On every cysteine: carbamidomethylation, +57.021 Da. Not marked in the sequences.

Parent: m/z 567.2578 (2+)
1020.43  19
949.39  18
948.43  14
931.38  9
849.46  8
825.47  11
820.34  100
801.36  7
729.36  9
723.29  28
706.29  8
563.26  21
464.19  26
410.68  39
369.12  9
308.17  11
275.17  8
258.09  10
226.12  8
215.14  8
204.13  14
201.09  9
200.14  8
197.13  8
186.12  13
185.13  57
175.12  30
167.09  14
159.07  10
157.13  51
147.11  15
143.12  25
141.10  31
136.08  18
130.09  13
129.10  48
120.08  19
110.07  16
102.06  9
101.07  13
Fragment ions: 102.06 -> imm. E | 157.13 -> a2 | 175.12 -> y1 | 185.13 -> b2 | 201.09 -> internal-AE | 258.09 -> internal-PC | 410.68 -> y6++ | 464.19 -> y3 | 563.26 -> y4 | 723.29 -> y5 | 820.34 -> y6 | 931.38 -> y7-H2O | 949.39 -> y7 | 1020.43 -> y8
Ranked matches:
#1 IAEPCVCER, confident
Elemental formula: C45H76N14O16S2
From protein: DNA replication licensing factor MCM4 (MCM4, F7DJ41)
Protein positions: 332-340
Protein's organism: Equus caballus

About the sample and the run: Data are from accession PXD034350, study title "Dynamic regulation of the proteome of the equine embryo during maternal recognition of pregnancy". The material is from Equus caballus. Embryo samples concentrated on 10K Amicon filters, short SDS-PAGE, in-gel reduction, alkylation, LysC and trypsin digestion; nano-LC on a 50 cm C18 EasySpray column coupled to a Q Exactive HF-X, data-dependent acquisition, MaxQuant analysis. Sample conditions: material: embryo (conceptus). The protein sample was treated with trypsin for digestion. Dissociation method: HCD.